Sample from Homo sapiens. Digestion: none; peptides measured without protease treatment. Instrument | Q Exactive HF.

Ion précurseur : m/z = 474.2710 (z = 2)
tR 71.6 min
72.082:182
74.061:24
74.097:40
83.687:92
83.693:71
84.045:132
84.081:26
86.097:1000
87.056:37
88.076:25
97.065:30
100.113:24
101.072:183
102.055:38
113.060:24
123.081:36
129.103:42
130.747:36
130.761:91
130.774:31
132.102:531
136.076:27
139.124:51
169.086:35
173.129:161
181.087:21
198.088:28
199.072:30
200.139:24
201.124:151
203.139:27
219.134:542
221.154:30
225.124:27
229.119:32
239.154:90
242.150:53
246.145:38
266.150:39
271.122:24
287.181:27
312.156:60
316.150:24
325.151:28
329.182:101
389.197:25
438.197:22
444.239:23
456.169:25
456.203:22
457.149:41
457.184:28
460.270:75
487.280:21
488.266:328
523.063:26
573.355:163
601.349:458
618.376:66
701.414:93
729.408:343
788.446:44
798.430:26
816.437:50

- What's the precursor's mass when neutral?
  Take the m/z, subtract 1.00728, multiply what remains by 2, and you get 946.527 Da.

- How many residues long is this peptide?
  8 residues.

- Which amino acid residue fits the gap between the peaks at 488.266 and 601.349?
  Gap 113.083: leucine or isoleucine (L/I), residue mass 113.084.

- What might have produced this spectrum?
  MRTVIQSL 98%

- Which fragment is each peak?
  {"72.082": "immonium V", "74.061": "immonium T", "84.045": "immonium Q-NH3", "86.097": "immonium L/I", "101.072": "immonium Q", "132.102": "y1", "201.124": "y2-H2O", "219.134": "y2", "242.150": "int IQ", "271.122": "b2-NH3", "329.182": "y3-H2O", "389.197": "b3", "460.270": "a4", "488.266": "b4", "573.355": "a5", "601.349": "b5", "701.414": "a6", "729.408": "b6", "788.446": "a7", "798.430": "b7-H2O", "816.437": "b7"}

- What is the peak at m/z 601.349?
  m/z 601.349, ion b5, the first 5 residues (MRTVI), charge 1+.

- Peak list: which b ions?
  b3, b4, b5, b6 and b7.